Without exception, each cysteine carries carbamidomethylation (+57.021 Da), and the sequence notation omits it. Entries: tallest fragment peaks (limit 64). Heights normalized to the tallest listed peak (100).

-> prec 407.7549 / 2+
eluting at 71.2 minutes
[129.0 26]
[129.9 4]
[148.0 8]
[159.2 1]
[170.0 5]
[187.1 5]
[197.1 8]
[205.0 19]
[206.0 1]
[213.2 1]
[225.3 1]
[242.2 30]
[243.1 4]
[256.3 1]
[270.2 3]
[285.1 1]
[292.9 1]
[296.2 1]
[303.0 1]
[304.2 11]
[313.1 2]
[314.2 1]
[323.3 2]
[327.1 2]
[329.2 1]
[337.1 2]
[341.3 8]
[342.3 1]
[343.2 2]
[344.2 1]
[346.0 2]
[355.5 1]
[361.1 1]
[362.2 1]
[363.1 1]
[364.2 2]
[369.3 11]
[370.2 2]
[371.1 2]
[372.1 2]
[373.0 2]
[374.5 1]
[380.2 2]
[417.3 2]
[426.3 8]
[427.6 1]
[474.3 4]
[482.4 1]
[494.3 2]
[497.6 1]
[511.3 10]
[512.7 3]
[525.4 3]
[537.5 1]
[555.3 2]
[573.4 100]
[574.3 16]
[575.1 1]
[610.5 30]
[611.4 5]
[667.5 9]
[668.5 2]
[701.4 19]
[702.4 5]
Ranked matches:
#1 IKVGLVGE	confident
Molecular formula: C37H67N9O11 | Calculated monoisotopic mass: 813.4960 Da | Bonds covered: 6 of 7 | Protein: Probable mannose-1-phosphate guanyltransferase (SPBC13G1.02, O60064) | Species: Schizosaccharomyces pombe | Precursor neutral mass: 813.495 Da
Peak identities: 148.0 y1 | 187.1 y2-H2O | 205.0 y2 | 242.2 b2 | 304.2 y3 | 313.1 a3 | 341.3 b3 | 474.3 y5 | 511.3 b5 | 555.3 y6-H2O | 573.4 y6 | 574.3 y6 isotope | 610.5 b6 | 611.4 b6 isotope | 667.5 b7 | 668.5 b7 isotope | 701.4 y7 | 702.4 y7 isotope

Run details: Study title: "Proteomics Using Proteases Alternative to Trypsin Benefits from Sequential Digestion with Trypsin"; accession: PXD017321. The sample comes from Schizosaccharomyces pombe OY26. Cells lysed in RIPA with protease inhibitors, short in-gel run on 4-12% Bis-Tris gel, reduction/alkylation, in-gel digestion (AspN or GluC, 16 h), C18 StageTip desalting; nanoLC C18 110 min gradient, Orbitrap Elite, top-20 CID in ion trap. Experimental condition: strain: oy26; material: whole cell lysate; extract: in-gel digest with GluC. Proteolytic enzyme: Glu-C. The peptide ions were fragmented by CID; the mass spectrometer was LTQ Orbitrap Elite. Fragment tolerance: 0.5 m/z.